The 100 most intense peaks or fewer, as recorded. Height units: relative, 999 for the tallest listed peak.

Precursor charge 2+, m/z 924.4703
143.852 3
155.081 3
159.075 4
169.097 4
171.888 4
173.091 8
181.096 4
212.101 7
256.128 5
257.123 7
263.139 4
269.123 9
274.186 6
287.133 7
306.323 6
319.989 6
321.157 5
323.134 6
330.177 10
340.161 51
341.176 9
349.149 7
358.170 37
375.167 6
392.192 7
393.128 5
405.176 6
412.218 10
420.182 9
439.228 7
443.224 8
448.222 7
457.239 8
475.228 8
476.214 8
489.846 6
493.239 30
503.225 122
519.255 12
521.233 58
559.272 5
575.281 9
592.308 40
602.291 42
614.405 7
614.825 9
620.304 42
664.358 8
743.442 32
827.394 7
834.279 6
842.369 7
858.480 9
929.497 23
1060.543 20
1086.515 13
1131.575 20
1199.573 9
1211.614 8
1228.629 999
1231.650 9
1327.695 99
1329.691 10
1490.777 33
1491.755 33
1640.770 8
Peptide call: LTFEELERQRQENR (confidence 50%)
Measured neutral mass: 1846.926 Da
Assignments:
- b5-H2O, 602.291
- y9(2+), 614.825
- b5, 620.304
- y9-NH3, 1211.614
- y9, 1228.629

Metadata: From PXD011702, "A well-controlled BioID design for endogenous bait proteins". Organism of origin: Homo sapiens. Experimental condition: strain: HCT116; material: cells; treatment: doxorubicin and biotin; dose: doxorubicin 1 µM; biotin 50 µM; time: 24 h; medium: McCoy's 5A with dialyzed FBS; extract: streptavidin enrichment of biotinylated proteins. The peptides result from digestion with trypsin. Tandem mass spectra were obtained on Q Exactive. Fragments with a clear isotope pattern were recalculated as singly charged ions.